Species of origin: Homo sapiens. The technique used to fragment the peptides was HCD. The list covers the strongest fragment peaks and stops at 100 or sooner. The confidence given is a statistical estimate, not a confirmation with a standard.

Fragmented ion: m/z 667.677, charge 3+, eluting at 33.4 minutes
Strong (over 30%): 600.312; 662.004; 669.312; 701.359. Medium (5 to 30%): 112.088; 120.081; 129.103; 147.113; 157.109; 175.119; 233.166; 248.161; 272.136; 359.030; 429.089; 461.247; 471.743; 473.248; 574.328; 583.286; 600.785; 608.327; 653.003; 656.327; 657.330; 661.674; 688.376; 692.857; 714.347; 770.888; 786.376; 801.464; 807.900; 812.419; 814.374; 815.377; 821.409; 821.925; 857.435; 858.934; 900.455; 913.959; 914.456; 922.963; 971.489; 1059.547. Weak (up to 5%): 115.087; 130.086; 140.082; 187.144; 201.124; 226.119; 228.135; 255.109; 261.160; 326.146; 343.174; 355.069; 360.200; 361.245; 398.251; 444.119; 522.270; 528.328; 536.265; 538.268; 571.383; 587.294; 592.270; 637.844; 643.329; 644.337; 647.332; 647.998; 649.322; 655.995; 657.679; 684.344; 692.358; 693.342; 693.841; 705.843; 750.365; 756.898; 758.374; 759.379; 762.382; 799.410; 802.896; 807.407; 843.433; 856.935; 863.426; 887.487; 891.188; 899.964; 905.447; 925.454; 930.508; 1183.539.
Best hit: RQISDGEREELNLTANR
Confidence: 0.99
PTMs: none | Molecular formula: C80H137N29O31 | Calculated mass: 2000.0035 Da | Bond coverage: 15 of 16 | Protein match: BAG family molecular chaperone regulator 2 (BAG2, O95816) | Residues: 70-86 | Taxon: Homo sapiens | Neutral mass: 2000.009 Da
Peak annotations:
m/z 175.119: y1
m/z 360.200: y3
m/z 461.247: y4
m/z 574.328: y5
m/z 688.376: y6
m/z 801.464: y7
m/z 930.508: y8
m/z 1059.547: y9
m/z 608.327: y10^2
m/z 701.359: y12^2
m/z 858.934: y15^2
m/z 922.963: y16^2
m/z 398.251: b3
m/z 600.312: b5
m/z 657.330: b6
m/z 786.376: b7
m/z 471.743: b8^2
m/z 536.265: b9^2
m/z 600.785: b10^2
m/z 714.347: b12^2
m/z 770.888: b13^2
m/z 821.409: b14^2
m/z 856.935: b15^2
m/z 913.959: b16^2
m/z 157.109: y1-18
m/z 272.136: y2-17
m/z 343.174: y3-17
m/z 692.358: y12-18^2
m/z 750.365: y13-17^2
m/z 914.456: y16-17^2
m/z 583.286: b5-17
m/z 925.454: b8-17
m/z 1183.539: b10-17
m/z 592.270: b10-17^2
m/z 705.843: b12-17^2
m/z 762.382: b13-17^2
m/z 812.419: b14-18^2
m/z 905.447: b16-17^2
m/z 661.674: precursor-18^3
m/z 662.004: precursor-17^3
m/z 201.124: internal-IS
m/z 228.135: internal-LN
m/z 112.088: imm(R-17)
m/z 692.857: y12-18^2 M+1
m/z 857.435: b15^2 M+1